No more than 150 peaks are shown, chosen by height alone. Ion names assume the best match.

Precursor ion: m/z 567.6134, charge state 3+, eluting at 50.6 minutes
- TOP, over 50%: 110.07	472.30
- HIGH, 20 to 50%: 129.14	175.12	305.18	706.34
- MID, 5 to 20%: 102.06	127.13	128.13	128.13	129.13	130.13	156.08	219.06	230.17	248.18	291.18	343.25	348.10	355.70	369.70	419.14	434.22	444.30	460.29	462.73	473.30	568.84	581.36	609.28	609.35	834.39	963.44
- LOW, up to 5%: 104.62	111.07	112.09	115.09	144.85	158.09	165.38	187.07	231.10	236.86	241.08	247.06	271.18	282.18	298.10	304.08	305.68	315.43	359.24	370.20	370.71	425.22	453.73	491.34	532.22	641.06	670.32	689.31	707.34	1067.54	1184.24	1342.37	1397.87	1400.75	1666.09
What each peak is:
y1 +R: 175.12
y3 +AI: 359.24
y4 +T: 460.29
y5 +C[Methylthio]: 609.28
y6 +P: 706.34
y8 +GA: 834.39
y9 +E: 963.44
b1 +[TMT6plex]-L: 343.25
b2 +E: 472.30
b3 +H: 609.35
b3^2: 305.18
b4^2 +E: 369.70
b5^2 +E: 434.22
b6^2 +G: 462.73
y1-17: 158.09
y2-17: 271.18
y6-17: 689.31
b5-18^2: 425.22
b6-18^2: 453.73
a2: 444.30
a3: 581.36
int(EG): 187.07
int(PC[Methylthio]-28): 219.06
int(PC[Methylthio]): 247.06
int(PC[Methylthio]T): 348.10
int(APC[Methylthio]T): 419.14
int(PC[Methylthio]TAI): 532.22
immonium E: 102.06
immonium H: 110.07
immonium R-17: 112.09
cleaved tag: 230.17
reporter: 127.13
reporter: 128.13
reporter: 128.13
reporter: 129.13
reporter: 129.14
reporter: 130.13
immonium H iso1: 111.07
b3^2 iso1: 305.68
b4^2 iso1: 370.20
b4^2 iso2: 370.71
b2 iso1: 473.30
y6 iso1: 707.34
Peptide: [TMT6plex]-LEHEEGAPC[Methylthio]TAIR [secure]
Formula: C68[13C]4H118N19[15N]O23S2
Calculated mass: 1699.8225 Da
Observed mass: 1699.818 Da

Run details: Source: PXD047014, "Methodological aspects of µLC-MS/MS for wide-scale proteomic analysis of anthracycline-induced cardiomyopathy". The biological source of the sample is Oryctolagus cuniculus. The study tests whether microflow LC-MS/MS can replace nanoflow LC-MS/MS for deep TMT-based proteomics, applied to rabbit left ventricular myocardium from severe daunorubicin-induced cardiomyopathy. Three daunorubicin-treated and three saline control rabbits were TMT-labelled, pooled, and analysed after 1D or 2D (high-pH fractionation) separation. Sample details: strain: New Zealand White; material: left ventricular myocardium; tmt channels: daunorubicin-treated and saline control, 3 animals each. Protein digestion was performed with trypsin. Fragmentation by HCD; spectra measured on Q Exactive.